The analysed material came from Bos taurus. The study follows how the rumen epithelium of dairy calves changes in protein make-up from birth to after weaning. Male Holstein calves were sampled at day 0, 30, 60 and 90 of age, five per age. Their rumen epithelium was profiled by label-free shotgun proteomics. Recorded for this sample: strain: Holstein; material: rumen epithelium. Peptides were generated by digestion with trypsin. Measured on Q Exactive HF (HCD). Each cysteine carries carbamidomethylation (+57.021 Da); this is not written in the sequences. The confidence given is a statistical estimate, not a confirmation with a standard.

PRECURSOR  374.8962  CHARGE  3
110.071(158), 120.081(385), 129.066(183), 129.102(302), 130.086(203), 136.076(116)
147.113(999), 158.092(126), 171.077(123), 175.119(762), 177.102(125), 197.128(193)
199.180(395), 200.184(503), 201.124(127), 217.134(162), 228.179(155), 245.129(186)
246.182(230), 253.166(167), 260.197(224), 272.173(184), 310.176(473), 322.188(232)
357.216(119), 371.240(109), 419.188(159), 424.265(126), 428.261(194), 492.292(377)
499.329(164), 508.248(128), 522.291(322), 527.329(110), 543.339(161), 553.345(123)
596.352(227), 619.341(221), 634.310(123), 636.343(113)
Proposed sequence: RLGTVPQVPR - very high, 99%
Molecular formula: C49H87N17O13
Precursor mass error: -0.1 ppm
Backbone bonds with an ion: 5 of 9
Organism: Bos taurus
Measured neutral mass: 1121.667 Da
Order not fixed by the main ion series: R1-T4, P6-Q7
Assigned peaks:
110.071(158) "?", 120.081(385) "?", 129.066(183) "?", 129.102(302) "?", 130.086(203) "?", 136.076(116) "?"
147.113(999) "?", 158.092(126) "y1-17", 171.077(123) "?", 175.119(762) "y1", 177.102(125) "?", 197.128(193) "?"
199.180(395) "?", 200.184(503) "?", 201.124(127) "?", 217.134(162) "?", 228.179(155) "?", 245.129(186) "?"
246.182(230) "?", 253.166(167) "b2-17", 260.197(224) "?", 272.173(184) "y2", 310.176(473) "?", 322.188(232) "?"
357.216(119) "?", 371.240(109) "y3", 419.188(159) "?", 424.265(126) "?", 428.261(194) "b4", 492.292(377) "?"
499.329(164) "?", 508.248(128) "?", 522.291(322) "?", 527.329(110) "b5", 543.339(161) "?", 553.345(123) "?"
596.352(227) "y5", 619.341(221) "?", 634.310(123) "?", 636.343(113) "?"